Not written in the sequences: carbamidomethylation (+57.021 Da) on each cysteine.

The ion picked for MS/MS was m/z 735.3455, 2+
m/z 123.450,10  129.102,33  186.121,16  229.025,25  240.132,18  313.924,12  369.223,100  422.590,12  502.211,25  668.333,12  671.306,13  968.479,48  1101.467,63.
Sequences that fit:
* KEEDPATGTGDPPR, 60%
Annotation: y3 = 369.223; b11 = 1101.467; y10 = 968.479; b4 = 502.211; b2-H2O = 240.132; y13++ = 671.306

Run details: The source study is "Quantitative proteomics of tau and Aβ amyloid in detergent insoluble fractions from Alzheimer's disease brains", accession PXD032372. Material from Homo sapiens was analysed. Recorded for this sample: material: frontal cortex; clinical group: Alzheimer's disease. Proteolysis was carried out with Lys-N. Mass spectrometer: Orbitrap Eclipse. Fragmentation method: HCD.